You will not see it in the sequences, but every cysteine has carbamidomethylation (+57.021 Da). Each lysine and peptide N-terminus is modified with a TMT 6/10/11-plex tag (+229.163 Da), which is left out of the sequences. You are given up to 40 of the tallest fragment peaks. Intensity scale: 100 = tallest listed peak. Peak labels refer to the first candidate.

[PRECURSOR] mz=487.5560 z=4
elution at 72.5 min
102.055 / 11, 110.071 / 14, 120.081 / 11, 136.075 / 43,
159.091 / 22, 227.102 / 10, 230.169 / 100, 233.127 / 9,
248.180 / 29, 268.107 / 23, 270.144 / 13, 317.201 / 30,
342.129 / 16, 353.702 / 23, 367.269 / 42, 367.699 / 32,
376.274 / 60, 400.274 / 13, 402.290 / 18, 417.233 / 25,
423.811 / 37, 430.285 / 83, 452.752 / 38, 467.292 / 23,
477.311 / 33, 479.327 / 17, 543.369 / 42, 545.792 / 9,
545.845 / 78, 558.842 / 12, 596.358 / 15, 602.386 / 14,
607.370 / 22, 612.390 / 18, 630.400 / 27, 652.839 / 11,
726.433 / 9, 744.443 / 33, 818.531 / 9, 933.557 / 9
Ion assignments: tag ion = 230.17, b2 = 430.29, y5++ = 545.85, y1 = 376.27, y2++ = 367.27, b3 = 543.37, y3++ = 423.81, b5 = 744.44, b1 = 317.20, b4 = 630.40, b4-H2O = 612.39, a2 = 402.29, y4-H2O++ = 479.33, y6++ = 602.39, imm. E = 102.06, b5-H2O = 726.43
Interpretation: SLLSNLDEIKK, probability 99%
Modified residues: only the fixed ones | Error: -3.7 ppm | Bond coverage: 9 of 10 | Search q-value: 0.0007 | Precursor neutral mass: 1946.195 Da | Stretches of unproven order: D7-E8

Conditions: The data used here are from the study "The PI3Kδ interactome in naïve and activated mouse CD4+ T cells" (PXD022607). The sample analysed here came from Mus musculus. Sample details: material: CD4+ T cell blasts; extract: streptavidin affinity purification; mixed: p110δ-AviTag vs control pull-down, unstimulated vs TCR-stimulated. Proteolysis: trypsin. The instrument was Q Exactive Plus, and the fragmentation method was HCD.